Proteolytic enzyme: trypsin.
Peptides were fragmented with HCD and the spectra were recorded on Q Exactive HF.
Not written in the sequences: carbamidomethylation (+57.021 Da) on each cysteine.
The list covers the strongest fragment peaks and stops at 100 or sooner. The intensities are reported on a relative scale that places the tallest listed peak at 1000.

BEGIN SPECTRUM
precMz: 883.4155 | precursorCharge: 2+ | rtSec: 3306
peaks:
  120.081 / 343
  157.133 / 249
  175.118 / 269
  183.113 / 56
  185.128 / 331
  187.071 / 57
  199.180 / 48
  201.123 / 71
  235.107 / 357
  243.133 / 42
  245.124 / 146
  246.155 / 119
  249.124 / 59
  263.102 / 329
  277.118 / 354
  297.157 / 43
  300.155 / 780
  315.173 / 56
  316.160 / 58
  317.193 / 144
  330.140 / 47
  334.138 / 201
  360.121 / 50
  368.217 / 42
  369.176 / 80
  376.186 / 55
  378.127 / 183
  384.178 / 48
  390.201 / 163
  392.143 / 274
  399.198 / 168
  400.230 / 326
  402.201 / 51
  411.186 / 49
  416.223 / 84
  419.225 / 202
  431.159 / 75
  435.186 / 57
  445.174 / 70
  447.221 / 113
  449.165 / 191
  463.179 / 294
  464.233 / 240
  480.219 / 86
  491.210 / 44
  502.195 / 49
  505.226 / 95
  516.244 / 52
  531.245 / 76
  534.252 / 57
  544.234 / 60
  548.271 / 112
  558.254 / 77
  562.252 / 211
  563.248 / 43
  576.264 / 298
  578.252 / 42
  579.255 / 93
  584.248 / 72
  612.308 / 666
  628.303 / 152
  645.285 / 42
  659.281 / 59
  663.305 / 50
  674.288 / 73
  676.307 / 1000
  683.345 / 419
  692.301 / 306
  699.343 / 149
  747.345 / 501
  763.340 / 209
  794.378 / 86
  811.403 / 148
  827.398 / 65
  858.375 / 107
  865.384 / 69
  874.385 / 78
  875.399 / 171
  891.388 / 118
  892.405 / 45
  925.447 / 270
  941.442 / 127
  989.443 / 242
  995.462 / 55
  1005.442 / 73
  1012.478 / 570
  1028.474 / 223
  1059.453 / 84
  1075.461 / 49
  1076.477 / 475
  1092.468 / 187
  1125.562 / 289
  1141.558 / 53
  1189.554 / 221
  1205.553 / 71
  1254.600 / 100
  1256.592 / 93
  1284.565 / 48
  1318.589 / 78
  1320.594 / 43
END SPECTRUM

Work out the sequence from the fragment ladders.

The precursor m/z of 883.4155 at charge 2+ translates to a neutral mass of 1764.816 Da.

y-ion series, C-terminus onward, starting at 19.018 (water plus a proton):
y1 175.118: +156.100 = R
y2 246.155: +71.037 = A
y3 317.193: +71.038 = A
y4 464.233: +147.040 = M(+15.99)
y5 579.255: +115.022 = D
y6 676.307: +97.052 = P
y7 763.340: +87.033 = S
y8 891.388: +128.048 = Q
y9 1005.442: +114.054 = N
y10 1092.468: +87.026 = S
y11 1205.553: +113.085 = L/I
MH+ minus the last y ion: 560.27 = a gap (residues unknown)

b-ion ladder, read starting at the N-terminus, from a single proton (1.007):
b2 185.128: +184.121 = maybe A + L/I; order not shown
b3 300.155: +115.027 = D
b4 447.221: +147.066 = F

The complement of y 1205.553 lies 114.06 from b 447.221: N

From these steps alone: (184.121 Da)DFNLSNQSPDM(ox)AAR. L stands for leucine or isoleucine, which have the same mass.

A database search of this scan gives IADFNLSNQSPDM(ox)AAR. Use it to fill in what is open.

IA weighs 184.121, for the gap of 184.121.
Its calculated mass is 1764.810 Da, and the precursor gives 1764.816.

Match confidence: near certain
What each peak is: immonium F 120.081 | a2 157.133 | y1 175.118 | b2 185.128 | y2 246.155 | b3 300.155 | y3 317.193 | int(SNQ) 330.140 | int(ADF) 334.138 | int(PDM(ox)) 360.121 | y4-64 400.230 | a4 419.225 | int(PDM(ox)A) 431.159 | b4 447.221 | y4 464.233 | int(PDM(ox)AA) 502.195 | b5-17 544.234 | y5 579.255 | y6-64 612.308 | y6-17 659.281 | y6 676.307 | y7-64 699.343 | y7 763.340 | y8-64 827.398 | y8 891.388 | y9-64 941.442 | y9 1005.442 | y10-64 1028.474 | y10 1092.468 | y11-64 1141.558 | y11 1205.553